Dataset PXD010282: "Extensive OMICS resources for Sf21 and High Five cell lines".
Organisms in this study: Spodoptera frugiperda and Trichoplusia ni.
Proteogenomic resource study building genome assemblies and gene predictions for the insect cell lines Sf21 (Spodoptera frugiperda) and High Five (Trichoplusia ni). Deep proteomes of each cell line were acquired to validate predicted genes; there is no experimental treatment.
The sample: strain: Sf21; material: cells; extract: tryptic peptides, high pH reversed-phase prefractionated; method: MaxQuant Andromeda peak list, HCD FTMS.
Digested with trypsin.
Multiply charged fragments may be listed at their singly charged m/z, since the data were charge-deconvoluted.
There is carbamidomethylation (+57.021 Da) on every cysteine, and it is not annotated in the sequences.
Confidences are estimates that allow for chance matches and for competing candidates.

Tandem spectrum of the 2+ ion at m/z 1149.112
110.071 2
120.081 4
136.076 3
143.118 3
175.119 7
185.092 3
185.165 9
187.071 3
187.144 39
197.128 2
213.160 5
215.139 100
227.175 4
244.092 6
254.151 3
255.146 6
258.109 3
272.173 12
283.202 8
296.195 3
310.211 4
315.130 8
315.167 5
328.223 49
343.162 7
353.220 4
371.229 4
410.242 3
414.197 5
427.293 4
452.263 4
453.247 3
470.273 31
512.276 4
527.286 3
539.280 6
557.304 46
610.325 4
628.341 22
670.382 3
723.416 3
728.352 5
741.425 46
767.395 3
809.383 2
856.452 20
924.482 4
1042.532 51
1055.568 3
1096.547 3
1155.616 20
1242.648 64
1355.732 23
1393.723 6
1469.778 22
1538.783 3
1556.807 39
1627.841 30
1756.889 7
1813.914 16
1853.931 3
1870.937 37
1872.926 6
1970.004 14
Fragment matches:
175.119	y(1) +R
272.173	y(2) +P
470.273	y(4) +PT
557.304	y(5) +S
628.341	y(6) +A
856.452	y(8) +DL
1042.532	y(9) +W
1155.616	y(10) +I
1242.648	y(11) +S
1355.732	y(12) +L
1469.778	y(13) +N
1627.841	y(15) +AS
1756.889	y(16) +E
1813.914	y(17) +G
1870.937	y(18) +G
1970.004	y(19) +V
215.139	b(2) +TL
328.223	b(3) +I
427.293	b(4) +V
670.382	b(7) +GGE
1055.568	b(11)
1556.807	b(15)
255.146	y(2)-NH3
452.263	y(4)-H2O
453.247	y(4)-NH3
197.128	b(2)-H2O
310.211	b(3)-H2O
924.482	b(10)-H2O
1538.783	b(15)-H2O
187.144	a(2)
185.092	internal SP
185.165	internal IV-CO
187.071	internal GE
213.160	internal IV
227.175	internal LI
244.092	internal GGE
258.109	internal GEA
315.130	internal GGEA
315.167	internal SNL
343.162	internal VGGE
Proposed sequence: TLIVGGEASNLSIWDLASPTPR (confidence 0.99)
Modifications: none; Molecular formula: C102H165N27O33; Backbone bonds with an ion: 18 of 21; Observed mass: 2296.209 Da